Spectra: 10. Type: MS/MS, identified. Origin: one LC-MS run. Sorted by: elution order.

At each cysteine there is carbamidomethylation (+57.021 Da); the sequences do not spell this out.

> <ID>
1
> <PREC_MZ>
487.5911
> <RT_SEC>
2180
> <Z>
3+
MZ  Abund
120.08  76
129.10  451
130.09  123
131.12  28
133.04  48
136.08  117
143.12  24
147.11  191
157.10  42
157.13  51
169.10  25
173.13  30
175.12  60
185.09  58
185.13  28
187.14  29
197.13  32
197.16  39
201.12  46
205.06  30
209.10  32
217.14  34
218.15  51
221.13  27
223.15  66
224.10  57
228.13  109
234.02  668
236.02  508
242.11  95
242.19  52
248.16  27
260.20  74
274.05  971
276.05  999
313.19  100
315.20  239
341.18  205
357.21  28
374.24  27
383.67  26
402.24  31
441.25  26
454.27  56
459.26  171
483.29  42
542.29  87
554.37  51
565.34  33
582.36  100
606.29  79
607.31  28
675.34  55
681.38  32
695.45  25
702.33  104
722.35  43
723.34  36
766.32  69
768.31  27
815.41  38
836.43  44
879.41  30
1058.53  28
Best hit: KIPSGVLCM[+15.9949]GSPAK
Certainty: 99%
Not ruled out: none found
Intensity explained: 30%
Observed mass: 1459.751 Da
Order not shown by the fragments: K1-I2, P3-G5
Explained peaks: y(1) at 147.11, y(2) at 218.15, y(3) at 315.20, y(4) at 402.24, y(5) at 459.26, y(6) at 606.29, y(7) at 766.32, y(7)^2+ at 383.67, y(8) at 879.41, b(2) at 242.19, b(5) at 483.29, b(6) at 582.36, b(7) at 695.45, y(1)-18 at 129.10, y(1)-17 at 130.09, y(2)-17 at 201.12, y(5)-18 at 441.25, y(5)-18^2+ at 221.13, y(6)-64 at 542.29, y(7)-64 at 702.33, y(8)-64 at 815.41, y(11)-64 at 1058.53, b(6)-17 at 565.34, a(6) at 554.37, immonium C(cam) at 133.04

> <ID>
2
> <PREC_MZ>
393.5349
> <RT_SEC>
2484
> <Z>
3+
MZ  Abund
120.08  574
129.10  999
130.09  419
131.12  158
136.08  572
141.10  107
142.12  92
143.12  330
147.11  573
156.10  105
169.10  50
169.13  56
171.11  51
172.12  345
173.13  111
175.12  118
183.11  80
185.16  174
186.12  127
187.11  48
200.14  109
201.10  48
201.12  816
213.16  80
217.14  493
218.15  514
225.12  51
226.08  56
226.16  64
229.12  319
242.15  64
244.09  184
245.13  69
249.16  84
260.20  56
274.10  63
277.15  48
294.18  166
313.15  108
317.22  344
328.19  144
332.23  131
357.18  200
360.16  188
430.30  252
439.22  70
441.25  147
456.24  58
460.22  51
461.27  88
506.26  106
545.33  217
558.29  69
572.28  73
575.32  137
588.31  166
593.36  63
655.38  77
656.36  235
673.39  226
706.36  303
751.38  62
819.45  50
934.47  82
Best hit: MIDIMNEGKK
Certainty: 99%
Not ruled out: none found
Intensity explained: 30%
Observed mass: 1177.583 Da
Order not shown by the fragments: M1-I2, G8-K9
Explained peaks: y(1) at 147.11, y(3) at 332.23, y(4) at 461.27, y(5) at 575.32, y(6) at 706.36, y(8) at 934.47, b(2) at 245.13, b(3) at 360.16, y(1)-18 at 129.10, y(1)-17 at 130.09, y(5)-17 at 558.29, a(2) at 217.14
Probably co-isolated: KPSGAFYIVAK/3 at m/z 394.23, with y(2) at 218.15, b(2) at 226.16, y(3) at 317.22, y(4) at 430.30, b(5) at 441.25, b(6) at 588.31, y(5) at 593.36, b(7) at 751.38

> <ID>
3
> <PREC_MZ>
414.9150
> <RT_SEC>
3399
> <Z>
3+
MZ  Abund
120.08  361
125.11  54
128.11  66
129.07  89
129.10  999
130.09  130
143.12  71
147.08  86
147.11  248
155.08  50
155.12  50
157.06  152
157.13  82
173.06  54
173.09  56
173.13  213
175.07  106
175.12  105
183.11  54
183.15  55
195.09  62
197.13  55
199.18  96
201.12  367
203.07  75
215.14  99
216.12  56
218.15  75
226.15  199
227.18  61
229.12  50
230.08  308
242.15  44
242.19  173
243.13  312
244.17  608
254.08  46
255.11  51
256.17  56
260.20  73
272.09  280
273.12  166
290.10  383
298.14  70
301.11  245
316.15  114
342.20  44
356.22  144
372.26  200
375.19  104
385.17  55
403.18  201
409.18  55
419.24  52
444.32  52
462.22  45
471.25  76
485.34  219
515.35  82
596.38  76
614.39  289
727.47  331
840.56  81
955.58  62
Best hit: LSSDILEIKPK
Certainty: 99%
Not ruled out: none found
Intensity explained: 59%
Observed mass: 1241.723 Da
Order not shown by the fragments: L1-S2
Explained peaks: y(1) at 147.11, y(2) at 244.17, y(3) at 372.26, y(4) at 485.34, y(5) at 614.39, y(6) at 727.47, y(7) at 840.56, y(8) at 955.58, b(2) at 201.12, b(4) at 403.18, y(1)-18 at 129.10, y(1)-17 at 130.09, y(2)-18 at 226.15, y(5)-18 at 596.38, b(2)-18 at 183.11, b(4)-18 at 385.17, a(2) at 173.13, a(4) at 375.19, internal-SSD-18 at 272.09, internal-SSD at 290.10, internal-SDI-18 at 298.14, internal-SDI at 316.15, internal-DIL at 342.20, internal-ILE at 356.22, internal-DILE at 471.25

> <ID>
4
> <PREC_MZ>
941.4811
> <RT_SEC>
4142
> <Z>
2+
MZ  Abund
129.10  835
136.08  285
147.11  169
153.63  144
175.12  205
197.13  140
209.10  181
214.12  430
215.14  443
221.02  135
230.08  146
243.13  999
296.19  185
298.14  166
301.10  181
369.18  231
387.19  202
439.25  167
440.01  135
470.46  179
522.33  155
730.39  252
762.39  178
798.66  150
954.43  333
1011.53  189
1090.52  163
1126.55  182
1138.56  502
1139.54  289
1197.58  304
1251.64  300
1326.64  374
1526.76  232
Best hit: LEITVEADKFNESMKK
Certainty: 90%
Not ruled out: none found
Intensity explained: 43%
Observed mass: 1880.948 Da
Order not shown by the fragments: L1-E2, T4-V5, K9-K15
Explained peaks: y(1) at 147.11, y(8) at 1011.53, y(9) at 1126.55, y(10) at 1197.58, y(11) at 1326.64, y(13) at 1526.76, b(2) at 243.13, y(1)-18 at 129.10, b(4)-18 at 439.25, a(2) at 215.14

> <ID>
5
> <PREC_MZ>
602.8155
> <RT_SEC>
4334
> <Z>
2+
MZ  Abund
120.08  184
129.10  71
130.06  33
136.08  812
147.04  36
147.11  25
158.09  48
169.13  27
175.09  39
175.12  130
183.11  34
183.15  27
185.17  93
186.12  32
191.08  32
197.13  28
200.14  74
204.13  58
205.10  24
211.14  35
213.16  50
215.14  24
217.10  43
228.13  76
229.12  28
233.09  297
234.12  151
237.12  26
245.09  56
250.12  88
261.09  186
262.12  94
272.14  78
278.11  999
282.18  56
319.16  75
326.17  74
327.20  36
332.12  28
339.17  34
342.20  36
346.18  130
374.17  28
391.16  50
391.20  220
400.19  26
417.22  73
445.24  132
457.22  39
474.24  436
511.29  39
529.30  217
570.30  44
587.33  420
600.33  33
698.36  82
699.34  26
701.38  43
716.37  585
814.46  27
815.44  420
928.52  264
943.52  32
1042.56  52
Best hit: NFELTAPIDGK
Certainty: 90%
Not ruled out: none found
Intensity explained: 15%
Observed mass: 1203.616 Da
Order not shown by the fragments: N1-F2, P7-I8
Explained peaks: y(1) at 147.11, y(2) at 204.13, y(3) at 319.16, y(5) at 529.30, y(6) at 600.33, y(7) at 701.38, y(8) at 814.46, y(9) at 943.52, b(2) at 262.12, b(3) at 391.16, y(1)-18 at 129.10, y(2)-18 at 186.12, y(5)-18 at 511.29, b(2)-17 at 245.09, a(2) at 234.12, immonium F at 120.08

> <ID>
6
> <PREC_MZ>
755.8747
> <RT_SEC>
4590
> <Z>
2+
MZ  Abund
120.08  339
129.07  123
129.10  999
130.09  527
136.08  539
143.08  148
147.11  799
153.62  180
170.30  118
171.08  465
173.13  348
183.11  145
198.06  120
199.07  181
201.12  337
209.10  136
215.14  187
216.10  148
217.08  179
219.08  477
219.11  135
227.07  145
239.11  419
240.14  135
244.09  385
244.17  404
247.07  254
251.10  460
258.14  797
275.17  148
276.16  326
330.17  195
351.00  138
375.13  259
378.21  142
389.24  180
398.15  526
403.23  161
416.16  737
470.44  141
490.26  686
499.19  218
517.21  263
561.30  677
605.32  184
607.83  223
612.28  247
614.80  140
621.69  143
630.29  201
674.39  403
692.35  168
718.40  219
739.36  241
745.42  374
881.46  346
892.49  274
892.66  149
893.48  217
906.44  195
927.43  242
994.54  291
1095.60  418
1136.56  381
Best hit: DYHTLYISEIEK
Certainty: 99%
Not ruled out: none found
Intensity explained: 46%
Observed mass: 1509.735 Da
Order not shown by the fragments: D1-H3, S8-E9
Explained peaks: y(1) at 147.11, y(2) at 276.16, y(3) at 389.24, y(5) at 605.32, y(6) at 718.40, y(7) at 881.46, y(8) at 994.54, y(9) at 1095.60, b(3) at 416.16, b(4) at 517.21, b(5) at 630.29, b(7) at 906.44, y(1)-18 at 129.10, y(1)-17 at 130.09, y(2)-18 at 258.14, y(10)-18^2+ at 607.83, b(3)-18 at 398.15, b(4)-18 at 499.19, b(5)-18 at 612.28, a(2) at 251.10, internal-ISE at 330.17, internal-TLY at 378.21, immonium Y at 136.08
Probably co-isolated: DMQDEFALASQQK/2 at m/z 755.85, with b(2) at 247.07, y(2) at 275.17, y(3) at 403.23, y(4) at 490.26, y(5) at 561.30, y(7) at 745.42, y(8) at 892.49, y(10) at 1136.56

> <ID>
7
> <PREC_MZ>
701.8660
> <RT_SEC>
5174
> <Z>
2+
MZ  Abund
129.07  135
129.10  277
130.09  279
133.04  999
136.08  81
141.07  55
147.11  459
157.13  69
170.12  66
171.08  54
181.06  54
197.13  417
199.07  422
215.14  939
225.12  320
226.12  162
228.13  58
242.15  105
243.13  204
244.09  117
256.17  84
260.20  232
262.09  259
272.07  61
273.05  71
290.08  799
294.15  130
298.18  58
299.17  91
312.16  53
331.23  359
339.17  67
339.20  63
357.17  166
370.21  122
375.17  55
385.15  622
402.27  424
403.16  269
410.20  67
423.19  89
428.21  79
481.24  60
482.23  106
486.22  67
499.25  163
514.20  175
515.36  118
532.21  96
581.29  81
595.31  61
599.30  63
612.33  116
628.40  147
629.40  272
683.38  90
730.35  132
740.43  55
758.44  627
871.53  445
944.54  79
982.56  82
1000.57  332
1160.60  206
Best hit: ELCEIENIAAIK
Certainty: 99%
Not ruled out: none found
Intensity explained: 73%
Observed mass: 1401.717 Da
Order not shown by the fragments: E1-L2
Explained peaks: y(1) at 147.11, y(2) at 260.20, y(3) at 331.23, y(4) at 402.27, y(5) at 515.36, y(6) at 629.40, y(7) at 758.44, y(8) at 871.53, y(9) at 1000.57, y(10) at 1160.60, b(2) at 243.13, b(3) at 403.16, b(4) at 532.21, y(1)-18 at 129.10, y(1)-17 at 130.09, y(7)-18 at 740.43, y(9)-18 at 982.56, b(2)-18 at 225.12, b(3)-18 at 385.15, b(4)-18 at 514.20, a(2) at 215.14, a(3) at 375.17, internal-NI at 228.13, internal-EN at 244.09, internal-IAA at 256.17, internal-CE-28 at 262.09, internal-CE-18 at 272.07, internal-CE at 290.08, internal-NIA at 299.17, internal-NIAA at 370.21, internal-EIEN at 486.22, immonium C(cam) at 133.04

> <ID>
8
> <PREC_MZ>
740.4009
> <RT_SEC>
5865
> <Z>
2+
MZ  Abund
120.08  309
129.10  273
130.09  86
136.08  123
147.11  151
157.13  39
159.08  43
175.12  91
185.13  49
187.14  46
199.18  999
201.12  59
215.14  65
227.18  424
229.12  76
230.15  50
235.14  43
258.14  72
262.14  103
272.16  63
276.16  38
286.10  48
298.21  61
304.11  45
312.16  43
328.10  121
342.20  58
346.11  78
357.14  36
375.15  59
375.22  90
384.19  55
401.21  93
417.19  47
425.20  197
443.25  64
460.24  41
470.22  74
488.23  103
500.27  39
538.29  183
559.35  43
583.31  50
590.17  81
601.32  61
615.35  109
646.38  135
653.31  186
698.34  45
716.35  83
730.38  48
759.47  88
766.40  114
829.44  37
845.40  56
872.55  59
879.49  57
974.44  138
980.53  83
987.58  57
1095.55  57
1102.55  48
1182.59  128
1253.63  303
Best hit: IIASDTLIDIYDK
Certainty: 99%
Not ruled out: none found
Intensity explained: 65%
Observed mass: 1478.787 Da
Order not shown by the fragments: none
Explained peaks: y(1) at 147.11, y(2) at 262.14, y(3) at 425.20, y(4) at 538.29, y(5) at 653.31, y(6) at 766.40, y(7) at 879.49, y(8) at 980.53, y(9) at 1095.55, y(10) at 1182.59, y(11) at 1253.63, b(2) at 227.18, b(3) at 298.21, b(5) at 500.27, b(6) at 601.32, y(1)-18 at 129.10, y(1)-17 at 130.09, b(6)-18 at 583.31, a(2) at 199.18, internal-IA-28 at 157.13, internal-AS at 159.08, internal-IA at 185.13, internal-TL-28 at 187.14, internal-ID-28 at 201.12, internal-TL at 215.14, internal-ID at 229.12, internal-IAS at 272.16, internal-SDT-18 at 286.10, internal-SDT at 304.11, internal-LID at 342.20, internal-ASDT at 375.15, internal-DTLI at 443.25, immonium Y at 136.08

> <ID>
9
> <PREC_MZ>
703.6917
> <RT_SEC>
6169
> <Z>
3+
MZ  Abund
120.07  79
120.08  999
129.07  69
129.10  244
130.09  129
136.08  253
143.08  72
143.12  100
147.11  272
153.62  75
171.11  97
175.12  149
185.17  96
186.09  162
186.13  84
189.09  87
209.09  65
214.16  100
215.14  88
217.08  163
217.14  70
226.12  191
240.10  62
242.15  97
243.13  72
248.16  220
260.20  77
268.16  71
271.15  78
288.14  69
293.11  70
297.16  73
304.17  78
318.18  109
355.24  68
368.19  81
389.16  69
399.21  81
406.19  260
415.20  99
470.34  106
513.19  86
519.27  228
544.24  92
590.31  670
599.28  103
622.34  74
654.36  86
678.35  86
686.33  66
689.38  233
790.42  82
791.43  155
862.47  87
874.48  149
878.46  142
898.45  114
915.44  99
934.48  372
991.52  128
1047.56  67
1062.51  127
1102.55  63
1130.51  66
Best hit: AAFSPQAAGGGFIGSTVAIACR
Certainty: 90%
Not ruled out: none found
Intensity explained: 43%
Observed mass: 2108.053 Da
Order not shown by the fragments: F3-G11, G14-S15, A20-C21
Explained peaks: y(1) at 175.12, y(3) at 406.19, y(4) at 519.27, y(5) at 590.31, y(6) at 689.38, y(7) at 790.42, y(9) at 934.48, y(10) at 1047.56, b(2) at 143.08, b(11) at 915.44, b(12) at 1062.51, y(3)-17 at 389.16, internal-AGG at 186.09, internal-PQA at 297.16, internal-GFI at 318.18, internal-PQAA at 368.19, immonium F at 120.08

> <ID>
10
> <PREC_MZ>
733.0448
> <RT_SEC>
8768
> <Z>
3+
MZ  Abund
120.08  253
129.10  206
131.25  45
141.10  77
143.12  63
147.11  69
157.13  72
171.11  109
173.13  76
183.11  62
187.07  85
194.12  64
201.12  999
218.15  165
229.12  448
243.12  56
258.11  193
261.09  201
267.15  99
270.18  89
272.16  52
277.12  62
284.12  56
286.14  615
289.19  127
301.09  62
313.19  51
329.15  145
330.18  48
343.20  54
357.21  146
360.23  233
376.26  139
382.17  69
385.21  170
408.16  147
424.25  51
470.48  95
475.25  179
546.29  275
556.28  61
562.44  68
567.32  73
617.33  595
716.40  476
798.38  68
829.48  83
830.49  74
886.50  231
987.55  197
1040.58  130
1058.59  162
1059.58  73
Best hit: DLGVMEFFSIATGIVAADAAAK
Certainty: 99%
Not ruled out: none found
Intensity explained: 83%
Observed mass: 2196.113 Da
Order not shown by the fragments: D1-L2, M5-I10
Explained peaks: y(1) at 147.11, y(2) at 218.15, y(3) at 289.19, y(4) at 360.23, y(5) at 475.25, y(6) at 546.29, y(7) at 617.33, y(8) at 716.40, y(9) at 829.48, y(10) at 886.50, y(11) at 987.55, y(12) at 1058.59, b(2) at 229.12, b(3) at 286.14, b(4) at 385.21, y(1)-18 at 129.10, y(3)-17 at 272.16, y(4)-17 at 343.20, y(12)-18 at 1040.58, a(2) at 201.12, a(4) at 357.21, internal-LG-28 at 143.12, internal-LG at 171.11, internal-AD at 187.07, internal-AAD at 258.11, internal-ME at 261.09, internal-LGV at 270.18, internal-EF at 277.12, internal-AADA at 329.15, internal-FFS at 382.17, internal-MEF at 408.16, immonium F at 120.08

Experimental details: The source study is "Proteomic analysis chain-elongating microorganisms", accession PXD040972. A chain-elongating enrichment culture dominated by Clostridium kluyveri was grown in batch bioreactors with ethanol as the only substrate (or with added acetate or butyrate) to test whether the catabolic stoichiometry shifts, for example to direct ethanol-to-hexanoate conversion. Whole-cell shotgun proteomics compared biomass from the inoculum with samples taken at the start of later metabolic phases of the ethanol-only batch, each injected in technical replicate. Cleavage enzyme: trypsin. Acquired on Q Exactive with HCD.